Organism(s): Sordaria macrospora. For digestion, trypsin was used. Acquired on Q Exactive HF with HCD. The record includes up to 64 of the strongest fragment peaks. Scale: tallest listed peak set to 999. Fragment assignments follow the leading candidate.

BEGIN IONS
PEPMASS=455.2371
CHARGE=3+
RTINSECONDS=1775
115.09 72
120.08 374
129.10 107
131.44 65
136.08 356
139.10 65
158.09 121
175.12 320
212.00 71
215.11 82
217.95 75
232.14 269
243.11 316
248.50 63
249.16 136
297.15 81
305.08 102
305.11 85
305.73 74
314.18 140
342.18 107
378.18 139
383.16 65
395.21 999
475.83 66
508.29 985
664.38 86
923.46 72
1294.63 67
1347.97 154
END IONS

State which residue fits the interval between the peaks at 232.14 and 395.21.
It works out to 163.07, which fits tyrosine (Y) (residue mass 163.06).

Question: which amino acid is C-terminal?
Arginine, symbol R.

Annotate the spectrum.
{"y1 +R": 175.12, "y2 +G": 232.14, "y3 +Y": 395.21, "y4 +I": 508.29, "y6 +GV": 664.38, "y9 +DGS": 923.46, "b3 +AGN": 243.11, "b4 +V": 342.18, "y1-NH3": 158.09, "y3-NH3": 378.18, "a3": 215.11, "a4": 314.18, "Imm-Y": 136.08}

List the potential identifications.
AGNVVDGSGVIYGR, probability 99%

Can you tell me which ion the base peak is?
That's y3 at m/z 395.21, in other words the last 3 residues (YGR), charge 1+.

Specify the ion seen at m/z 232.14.
The peak at m/z 232.14 belongs to y2, i.e. the last 2 residues (GR), charge 1+.

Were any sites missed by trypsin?
Zero missed sites.

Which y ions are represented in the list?
y1, y2, y3, y4, y6 and y9.